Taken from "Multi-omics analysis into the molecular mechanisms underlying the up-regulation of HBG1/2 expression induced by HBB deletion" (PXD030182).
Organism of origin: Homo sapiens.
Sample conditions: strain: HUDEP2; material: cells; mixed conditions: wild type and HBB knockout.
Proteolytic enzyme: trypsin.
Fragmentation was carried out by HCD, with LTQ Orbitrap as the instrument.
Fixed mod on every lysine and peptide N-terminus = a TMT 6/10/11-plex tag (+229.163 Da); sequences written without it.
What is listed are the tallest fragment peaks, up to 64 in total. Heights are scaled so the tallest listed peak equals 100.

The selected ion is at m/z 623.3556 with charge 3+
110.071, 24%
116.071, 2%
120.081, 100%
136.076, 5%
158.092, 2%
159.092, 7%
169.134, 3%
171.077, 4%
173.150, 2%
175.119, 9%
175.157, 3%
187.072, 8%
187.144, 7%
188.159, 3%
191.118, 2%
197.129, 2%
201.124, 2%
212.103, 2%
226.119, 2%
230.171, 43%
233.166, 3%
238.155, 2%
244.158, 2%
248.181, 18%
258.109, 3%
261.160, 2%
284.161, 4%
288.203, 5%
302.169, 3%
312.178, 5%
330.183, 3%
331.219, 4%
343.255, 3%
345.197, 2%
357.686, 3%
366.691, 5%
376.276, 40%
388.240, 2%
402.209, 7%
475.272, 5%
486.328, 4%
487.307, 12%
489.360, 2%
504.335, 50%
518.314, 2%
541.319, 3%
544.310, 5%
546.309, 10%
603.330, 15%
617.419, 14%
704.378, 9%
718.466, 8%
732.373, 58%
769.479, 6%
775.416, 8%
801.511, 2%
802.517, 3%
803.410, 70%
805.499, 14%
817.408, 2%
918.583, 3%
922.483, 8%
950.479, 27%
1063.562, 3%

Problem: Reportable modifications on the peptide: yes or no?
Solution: Nope.

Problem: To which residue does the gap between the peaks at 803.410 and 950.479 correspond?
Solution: Gap of 147.069 observed, consistent with residue mass 147.068 for phenylalanine (F).

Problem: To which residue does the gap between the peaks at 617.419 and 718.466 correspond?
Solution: The observed gap, 101.047, agrees with the residue mass of threonine (T), 101.048.

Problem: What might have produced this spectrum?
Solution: TGSAGEAFLSTIQK
P(correct): 0.99
Next best: n/a

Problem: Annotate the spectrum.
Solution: 376.28: y1+, 504.34: y2+, 617.42: y3+, 718.47: y4+, 805.50: y5+, 918.58: y6+, 331.22: b1+, 388.24: b2+, 475.27: b3+, 546.31: b4+, 603.33: b5+, 732.37: b6+, 803.41: b7+, 950.48: b8+, 1063.56: b9+, 486.33: y2-H2O+, 487.31: y2-NH3+, 244.16: y2-NH3++, 518.31: a4+, 704.38: a6+, 775.42: a7+, 922.48: a8+, 187.07: internal-GE, 201.12: internal-LS, 233.17: internal-FL-CO, 258.11: internal-AGE, 261.16: internal-FL, 284.16: internal-LST-H2O, 302.17: internal-LST, 120.08: immonium F, 230.17: intact tag